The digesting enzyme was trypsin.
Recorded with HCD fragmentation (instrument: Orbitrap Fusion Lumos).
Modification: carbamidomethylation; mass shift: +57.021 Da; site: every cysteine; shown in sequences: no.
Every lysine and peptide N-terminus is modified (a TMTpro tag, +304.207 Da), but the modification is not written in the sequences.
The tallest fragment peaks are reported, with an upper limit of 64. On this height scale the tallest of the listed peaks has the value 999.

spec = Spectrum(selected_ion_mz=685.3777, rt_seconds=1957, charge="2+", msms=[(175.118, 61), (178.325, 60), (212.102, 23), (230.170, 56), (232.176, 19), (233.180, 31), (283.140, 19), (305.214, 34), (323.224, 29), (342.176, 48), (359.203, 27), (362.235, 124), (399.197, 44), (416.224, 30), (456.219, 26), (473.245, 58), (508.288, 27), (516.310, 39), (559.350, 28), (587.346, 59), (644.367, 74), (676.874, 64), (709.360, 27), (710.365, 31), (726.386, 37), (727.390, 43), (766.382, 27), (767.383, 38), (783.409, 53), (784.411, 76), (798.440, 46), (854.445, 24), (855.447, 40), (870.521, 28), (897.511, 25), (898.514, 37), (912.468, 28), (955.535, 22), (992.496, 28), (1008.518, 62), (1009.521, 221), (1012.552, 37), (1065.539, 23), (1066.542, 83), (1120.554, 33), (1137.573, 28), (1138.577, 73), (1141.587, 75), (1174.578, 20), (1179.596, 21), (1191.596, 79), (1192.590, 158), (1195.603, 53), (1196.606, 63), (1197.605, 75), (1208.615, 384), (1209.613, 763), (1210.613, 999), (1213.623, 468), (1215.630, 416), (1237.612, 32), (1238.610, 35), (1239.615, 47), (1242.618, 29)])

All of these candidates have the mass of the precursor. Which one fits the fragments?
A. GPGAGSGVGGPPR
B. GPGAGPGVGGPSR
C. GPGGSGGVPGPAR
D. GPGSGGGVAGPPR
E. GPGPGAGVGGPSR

Chosen: B (GPGAGPGVGGPSR).

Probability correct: 99%
Peaks accounted for:
* 175.118 = y1
* 305.214 = intact tag
* 342.176 = y3-17
* 359.203 = y3
* 362.235 = b1
* 399.197 = y4-17
* 416.224 = y4
* 456.219 = y5-17
* 473.245 = y5
* 516.310 = b3
* 559.350 = a4
* 587.346 = b4
* 644.367 = b5
* 709.360 = y8-17
* 726.386 = y8
* 766.382 = y9-17
* 783.409 = y9
* 798.440 = b7
* 854.445 = y10
* 897.511 = b8
* 1008.518 = y12